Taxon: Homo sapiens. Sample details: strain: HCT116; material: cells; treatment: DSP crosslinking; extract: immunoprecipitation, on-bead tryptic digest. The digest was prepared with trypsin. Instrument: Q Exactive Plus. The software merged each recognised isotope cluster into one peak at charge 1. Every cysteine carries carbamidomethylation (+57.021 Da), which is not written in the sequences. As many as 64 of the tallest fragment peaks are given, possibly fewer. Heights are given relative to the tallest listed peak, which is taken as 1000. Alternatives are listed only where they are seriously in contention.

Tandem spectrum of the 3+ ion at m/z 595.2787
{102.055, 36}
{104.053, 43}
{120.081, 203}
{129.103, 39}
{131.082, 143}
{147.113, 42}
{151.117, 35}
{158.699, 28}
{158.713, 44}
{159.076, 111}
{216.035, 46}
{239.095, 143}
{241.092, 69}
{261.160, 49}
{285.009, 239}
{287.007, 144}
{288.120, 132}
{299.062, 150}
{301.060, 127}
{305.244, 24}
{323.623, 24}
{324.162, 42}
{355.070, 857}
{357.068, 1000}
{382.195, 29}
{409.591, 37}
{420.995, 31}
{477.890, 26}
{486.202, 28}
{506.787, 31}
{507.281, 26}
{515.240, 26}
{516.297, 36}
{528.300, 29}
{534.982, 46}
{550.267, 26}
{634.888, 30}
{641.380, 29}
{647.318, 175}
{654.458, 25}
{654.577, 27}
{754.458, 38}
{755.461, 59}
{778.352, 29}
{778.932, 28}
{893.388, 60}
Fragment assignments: 104.053 = M immonium; 120.081 = F immonium; 129.103 = y1-H2O; 147.113 = y1; 324.162 = y5²⁺; 486.202 = b4; 550.267 = y4; 647.318 = y5; 778.352 = y6; 893.388 = b7
Top hit: CPLDPYFIMPDKCK, 0.90
Modifications: only the fixed ones
Elemental formula: C80H122N18O22S3
Monoisotopic mass: 1782.8143 Da
Matched intensity: 15%
Backbone bonds with an ion: 6 of 13
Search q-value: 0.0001
Observed mass: 1782.814 Da